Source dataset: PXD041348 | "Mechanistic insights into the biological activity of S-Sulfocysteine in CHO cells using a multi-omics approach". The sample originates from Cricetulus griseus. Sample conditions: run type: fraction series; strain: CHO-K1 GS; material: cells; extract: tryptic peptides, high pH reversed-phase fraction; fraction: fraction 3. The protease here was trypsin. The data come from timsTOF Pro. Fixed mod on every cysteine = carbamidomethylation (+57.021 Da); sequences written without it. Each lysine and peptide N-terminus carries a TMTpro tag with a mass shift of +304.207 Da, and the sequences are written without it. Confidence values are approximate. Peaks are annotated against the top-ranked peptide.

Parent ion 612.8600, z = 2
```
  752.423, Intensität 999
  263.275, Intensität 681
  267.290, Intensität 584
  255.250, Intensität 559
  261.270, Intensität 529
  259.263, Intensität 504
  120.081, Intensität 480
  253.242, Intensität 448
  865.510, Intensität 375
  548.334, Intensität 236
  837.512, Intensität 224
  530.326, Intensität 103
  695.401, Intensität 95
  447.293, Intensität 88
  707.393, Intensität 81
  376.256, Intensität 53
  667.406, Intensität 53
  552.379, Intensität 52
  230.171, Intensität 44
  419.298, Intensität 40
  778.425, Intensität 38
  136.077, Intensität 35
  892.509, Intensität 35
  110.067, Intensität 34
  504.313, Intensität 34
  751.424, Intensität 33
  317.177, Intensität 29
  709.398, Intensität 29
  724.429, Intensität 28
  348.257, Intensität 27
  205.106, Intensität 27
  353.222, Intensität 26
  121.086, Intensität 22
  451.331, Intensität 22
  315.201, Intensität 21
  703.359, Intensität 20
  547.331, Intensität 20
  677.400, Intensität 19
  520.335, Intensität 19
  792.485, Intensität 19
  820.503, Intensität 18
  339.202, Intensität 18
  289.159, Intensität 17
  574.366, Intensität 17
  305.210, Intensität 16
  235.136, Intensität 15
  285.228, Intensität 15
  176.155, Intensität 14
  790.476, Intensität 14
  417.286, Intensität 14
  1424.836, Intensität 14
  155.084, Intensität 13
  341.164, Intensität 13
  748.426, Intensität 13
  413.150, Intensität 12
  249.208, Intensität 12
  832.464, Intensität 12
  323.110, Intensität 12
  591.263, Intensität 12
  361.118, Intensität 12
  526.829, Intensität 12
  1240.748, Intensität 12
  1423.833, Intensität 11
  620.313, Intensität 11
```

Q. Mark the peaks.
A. 530.326 (y5), 677.400 (y6), 778.425 (y7), 376.256 (b1), 447.293 (b2), 548.334 (b3), 695.401 (b4), 752.423 (b5), 865.510 (b6), 348.257 (a1), 419.298 (a2), 520.335 (a3), 667.406 (a4), 724.429 (a5), 837.512 (a6), 120.081 (immonium F), 121.086 (immonium F M+1)

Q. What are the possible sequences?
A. AATFGLILD (98%)

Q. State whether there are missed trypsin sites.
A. Count: 0.

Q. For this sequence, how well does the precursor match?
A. Compared with the calculated m/z (612.8616), the error amounts to -2.6 ppm.

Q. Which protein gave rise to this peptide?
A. Prohibitin (Phb, G3HJP6), residues 158 to 166 (not unique: other genes encoding it, 1).